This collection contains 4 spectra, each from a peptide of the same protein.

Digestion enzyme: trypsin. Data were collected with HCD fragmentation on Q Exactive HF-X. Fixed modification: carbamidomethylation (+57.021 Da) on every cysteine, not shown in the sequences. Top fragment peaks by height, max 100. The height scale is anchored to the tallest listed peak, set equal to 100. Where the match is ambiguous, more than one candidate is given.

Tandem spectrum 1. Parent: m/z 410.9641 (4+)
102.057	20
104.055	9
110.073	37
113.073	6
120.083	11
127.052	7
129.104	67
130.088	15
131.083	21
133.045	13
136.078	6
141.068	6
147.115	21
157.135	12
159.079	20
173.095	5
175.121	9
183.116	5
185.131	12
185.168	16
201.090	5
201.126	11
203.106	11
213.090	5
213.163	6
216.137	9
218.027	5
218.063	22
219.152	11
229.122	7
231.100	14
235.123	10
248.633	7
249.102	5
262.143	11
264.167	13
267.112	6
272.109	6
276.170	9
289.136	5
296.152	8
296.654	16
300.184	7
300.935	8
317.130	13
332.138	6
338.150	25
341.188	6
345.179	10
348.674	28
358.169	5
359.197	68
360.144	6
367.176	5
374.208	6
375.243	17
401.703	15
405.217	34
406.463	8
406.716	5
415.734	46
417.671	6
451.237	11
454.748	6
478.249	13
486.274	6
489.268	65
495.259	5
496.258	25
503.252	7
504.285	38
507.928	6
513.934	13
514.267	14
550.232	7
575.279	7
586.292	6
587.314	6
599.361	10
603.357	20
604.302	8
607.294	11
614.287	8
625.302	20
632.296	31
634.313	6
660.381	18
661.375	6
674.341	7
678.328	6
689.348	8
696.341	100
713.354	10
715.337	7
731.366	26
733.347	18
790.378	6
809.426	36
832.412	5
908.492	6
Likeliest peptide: TGSKTEEVIAEHPDK, 0.99
Fragment assignments:
* 102.057 = imm(E)
* 110.073 = imm(H)
* 129.104 = y(1)-H2O
* 130.088 = y(1)-NH3
* 131.083 = a(2)
* 141.068 = b(2)-H2O
* 147.115 = y(1)
* 157.135 = IA-CO internal
* 159.079 = b(2)
* 173.095 = AE-CO internal
* 185.131 = IA internal
* 185.168 = VI-CO internal
* 201.090 = AE internal
* 201.126 = EV-CO internal
* 203.106 = TE-CO internal
* 213.090 = PD internal
* 213.163 = VI internal
* 216.137 = SK internal
* 229.122 = EV internal
* 231.100 = TE internal
* 235.123 = HP internal
* 248.633 = y(4)++
* 249.102 = EH-H2O internal
* 262.143 = y(2)
* 267.112 = EH internal
* 338.150 = AEH internal
* 341.188 = y(3)-H2O
* 348.674 = y(6)++
* 358.169 = b(7)-H2O++
* 359.197 = y(3)
* 360.144 = TEE internal
* 367.176 = b(7)++
* 374.208 = b(4)
* 405.217 = y(7)++
* 406.463 = precursor-H2O++++
* 406.716 = precursor-H2O++++ isotope
* 451.237 = IAEH internal
* 454.748 = y(8)++
* 478.249 = y(4)-H2O
* 496.258 = y(4)
* 513.934 = y(14)+++
* 514.267 = y(14)+++ isotope
* 575.279 = y(10)-NH3++
* 586.292 = b(6)-H2O
* 604.302 = b(6)
* 607.294 = y(5)-H2O
* 625.302 = y(5)
* 678.328 = y(6)-H2O
* 696.341 = y(6)
* 715.337 = b(7)-H2O
* 733.347 = b(7)
* 809.426 = y(7)
* 832.412 = b(8)
* 908.492 = y(8)
Probable second peptide in the scan: CGVEVTR (2+, m/z 410.71): y(1) 175.121, b(2) 218.063, y(2) 276.170, b(3) 317.130, y(3) 375.243, y(4) 504.285, y(5) 603.357, y(6) 660.381

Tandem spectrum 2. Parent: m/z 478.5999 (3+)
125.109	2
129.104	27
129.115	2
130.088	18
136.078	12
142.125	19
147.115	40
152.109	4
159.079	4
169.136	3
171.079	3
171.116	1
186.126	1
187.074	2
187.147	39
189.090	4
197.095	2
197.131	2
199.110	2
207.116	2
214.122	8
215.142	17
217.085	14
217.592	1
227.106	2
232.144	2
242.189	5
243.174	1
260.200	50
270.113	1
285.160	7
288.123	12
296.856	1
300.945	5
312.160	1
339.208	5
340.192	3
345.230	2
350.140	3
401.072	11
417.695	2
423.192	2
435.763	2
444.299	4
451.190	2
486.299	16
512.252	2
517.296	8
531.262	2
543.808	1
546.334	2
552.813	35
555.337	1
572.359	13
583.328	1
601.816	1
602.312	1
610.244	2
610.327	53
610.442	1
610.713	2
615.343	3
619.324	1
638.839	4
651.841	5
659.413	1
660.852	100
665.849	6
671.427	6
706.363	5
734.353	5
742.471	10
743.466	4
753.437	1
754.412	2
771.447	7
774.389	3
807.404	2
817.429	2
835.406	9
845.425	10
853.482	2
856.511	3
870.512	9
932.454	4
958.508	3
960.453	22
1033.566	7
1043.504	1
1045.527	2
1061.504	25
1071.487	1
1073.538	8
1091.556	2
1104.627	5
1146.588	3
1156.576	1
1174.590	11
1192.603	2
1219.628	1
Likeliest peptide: ITDAYVREPELK, 0.99
Fragment assignments:
* 129.104 = y(1)-H2O
* 129.115 = imm(R)
* 130.088 = y(1)-NH3
* 136.078 = imm(Y)
* 147.115 = y(1)
* 159.079 = DA-CO internal
* 187.074 = DA internal
* 187.147 = a(2)
* 189.090 = TD-CO internal
* 197.131 = b(2)-H2O
* 199.110 = EP-CO internal
* 215.142 = b(2)
* 217.085 = TD internal
* 227.106 = EP internal
* 242.189 = y(2)-H2O
* 243.174 = y(2)-NH3
* 260.200 = y(2)
* 270.113 = TDA-H2O internal
* 288.123 = TDA internal
* 312.160 = b(3)-H2O
* 340.192 = PEL internal
* 350.140 = DAY internal
* 435.763 = y(7)++
* 451.190 = TDAY internal
* 486.299 = y(4)
* 512.252 = REPE internal
* 517.296 = y(8)++
* 543.808 = y(9)-H2O++
* 552.813 = y(9)++
* 601.816 = y(10)-NH3++
* 602.312 = y(10)-NH3++ isotope
* 610.327 = y(10)++
* 615.343 = y(5)
* 651.841 = y(11)-H2O++
* 660.852 = y(11)++
* 753.437 = y(6)-H2O
* 754.412 = y(6)-NH3
* 771.447 = y(6)
* 853.482 = y(7)-NH3
* 870.512 = y(7)
* 1104.627 = y(9)
* 1146.588 = a(10)
* 1156.576 = b(10)-H2O
* 1174.590 = b(10)

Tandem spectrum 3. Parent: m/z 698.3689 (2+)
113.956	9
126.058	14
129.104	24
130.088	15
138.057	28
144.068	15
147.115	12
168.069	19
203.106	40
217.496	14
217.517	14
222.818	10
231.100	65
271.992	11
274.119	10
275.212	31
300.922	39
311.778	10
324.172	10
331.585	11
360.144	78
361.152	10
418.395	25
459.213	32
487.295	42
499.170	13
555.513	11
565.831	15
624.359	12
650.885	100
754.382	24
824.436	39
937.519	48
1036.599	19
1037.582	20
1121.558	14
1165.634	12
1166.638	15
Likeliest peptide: TEEVIAEHPDKK, 0.99
Fragment assignments:
* 129.104 = y(1)-H2O
* 130.088 = y(1)-NH3
* 147.115 = y(1)
* 203.106 = a(2)
* 231.100 = b(2)
* 275.212 = y(2)
* 360.144 = b(3)
* 459.213 = b(4)
* 487.295 = y(4)
* 624.359 = y(5)
* 754.382 = b(7)-H2O
* 824.436 = y(7)
* 937.519 = y(8)
* 1036.599 = y(9)
* 1165.634 = y(10)
* 1166.638 = y(10) isotope

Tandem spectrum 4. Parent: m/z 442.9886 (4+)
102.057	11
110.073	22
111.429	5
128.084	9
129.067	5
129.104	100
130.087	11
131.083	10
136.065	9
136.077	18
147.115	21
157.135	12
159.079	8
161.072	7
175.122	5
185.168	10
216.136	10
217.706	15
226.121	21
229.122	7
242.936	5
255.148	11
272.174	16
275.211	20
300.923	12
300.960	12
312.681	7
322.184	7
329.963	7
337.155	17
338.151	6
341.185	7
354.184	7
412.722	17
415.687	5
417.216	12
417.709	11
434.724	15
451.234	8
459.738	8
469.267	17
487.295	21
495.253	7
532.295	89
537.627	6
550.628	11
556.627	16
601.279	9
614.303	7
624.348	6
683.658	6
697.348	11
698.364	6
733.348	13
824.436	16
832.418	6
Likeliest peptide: TGSKTEEVIAEHPDKK, 0.99
Fragment assignments:
* 102.057 = imm(E)
* 110.073 = imm(H)
* 129.104 = y(1)-H2O
* 130.087 = y(1)-NH3
* 131.083 = a(2)
* 147.115 = y(1)
* 159.079 = b(2)
* 229.122 = b(5)-H2O++
* 275.211 = y(2)
* 312.681 = y(5)++
* 338.151 = AEH internal
* 341.185 = PDK internal
* 412.722 = y(7)++
* 451.234 = IAEH internal
* 469.267 = y(8)++
* 487.295 = y(4)
* 537.627 = y(14)+++
* 556.627 = y(15)+++
* 624.348 = y(5)
* 698.364 = y(12)++
* 733.348 = b(7)
* 824.436 = y(7)
* 832.418 = b(8)

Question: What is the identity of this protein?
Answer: 6-phosphogluconate dehydrogenase, decarboxylating (gndA, A0AAW9K7Q2, Carnobacterium maltaromaticum).

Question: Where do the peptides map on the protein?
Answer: TGSKTEEVIAEHPDK (35-49), TGSKTEEVIAEHPDKK (35-50), TEEVIAEHPDKK (39-50), ITDAYVREPELK (377-388).

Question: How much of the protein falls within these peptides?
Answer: 28 of the 475 residues, or 6%.